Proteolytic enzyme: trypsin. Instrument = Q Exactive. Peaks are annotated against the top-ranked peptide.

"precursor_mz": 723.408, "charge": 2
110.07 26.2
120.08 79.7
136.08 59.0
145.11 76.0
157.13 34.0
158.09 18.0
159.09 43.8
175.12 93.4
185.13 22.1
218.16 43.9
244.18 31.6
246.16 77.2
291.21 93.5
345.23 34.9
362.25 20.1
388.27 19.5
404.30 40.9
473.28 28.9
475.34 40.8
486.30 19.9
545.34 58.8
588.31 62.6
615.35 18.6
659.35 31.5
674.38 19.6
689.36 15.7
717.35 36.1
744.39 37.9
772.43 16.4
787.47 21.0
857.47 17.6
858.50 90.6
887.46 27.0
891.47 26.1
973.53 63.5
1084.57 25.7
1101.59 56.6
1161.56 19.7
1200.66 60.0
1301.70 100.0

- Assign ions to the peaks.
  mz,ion
175.12,y1
545.34,y5
787.47,y7
858.50,y8
973.53,y9
246.16,b1
345.23,b2
473.28,b3
588.31,b4
659.35,b5
772.43,b6
1101.59,b9
1200.66,b10
158.09,y1-17
1084.57,b9-17
218.16,a1
157.13,internal AL-28
185.13,internal AL
145.11,whole tag

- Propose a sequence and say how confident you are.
  [iTRAQ4plex]-TVQDALESLVAR - secure

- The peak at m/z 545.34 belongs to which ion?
  The ion y5 accounts for m/z 545.34: the last 5 residues (SLVAR), charge 1+.

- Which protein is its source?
  Ubiquitin carboxyl-terminal hydrolase 10 (Usp10, P52479), residues 636 to 647.